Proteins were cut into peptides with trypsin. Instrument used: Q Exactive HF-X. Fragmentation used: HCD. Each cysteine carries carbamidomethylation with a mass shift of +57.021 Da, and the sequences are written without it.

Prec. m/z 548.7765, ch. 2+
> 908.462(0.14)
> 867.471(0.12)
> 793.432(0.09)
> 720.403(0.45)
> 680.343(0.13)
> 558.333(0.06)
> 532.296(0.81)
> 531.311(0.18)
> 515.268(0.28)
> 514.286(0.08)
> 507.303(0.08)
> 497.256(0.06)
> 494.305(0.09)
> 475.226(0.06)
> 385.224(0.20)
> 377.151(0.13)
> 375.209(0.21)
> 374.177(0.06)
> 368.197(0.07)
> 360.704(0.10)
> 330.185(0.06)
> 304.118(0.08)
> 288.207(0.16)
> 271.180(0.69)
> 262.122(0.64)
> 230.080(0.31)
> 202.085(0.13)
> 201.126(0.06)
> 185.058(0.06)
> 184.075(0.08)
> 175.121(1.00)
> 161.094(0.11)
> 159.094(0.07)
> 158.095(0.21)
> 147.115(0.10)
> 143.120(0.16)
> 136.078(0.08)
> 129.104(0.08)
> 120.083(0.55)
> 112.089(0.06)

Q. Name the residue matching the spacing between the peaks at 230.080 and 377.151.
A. The distance between the peaks is 147.071, which fits the residue mass of phenylalanine (F), 147.068.

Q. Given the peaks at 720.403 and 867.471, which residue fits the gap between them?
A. The gap amounts to 147.068; the matching residue is phenylalanine (F) at residue mass 147.068.

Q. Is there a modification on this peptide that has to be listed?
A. No reportable modification.

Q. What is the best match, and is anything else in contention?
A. NDFPEFTVK (98%)

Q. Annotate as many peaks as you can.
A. 120.08: imm F, 129.10: y1-H2O+, 147.12: y1+, 202.09: a2+, 230.08: b2+, 360.70: y6++, 374.18: int. FPE, 377.15: b3+, 475.23: int. PEFT, 494.31: y4+, 720.40: y6+, 867.47: y7+

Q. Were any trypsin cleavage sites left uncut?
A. None present.

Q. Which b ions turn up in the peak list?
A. b2 and b3.

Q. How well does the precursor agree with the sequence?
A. Computed m/z 548.7691, giving +13.5 ppm error.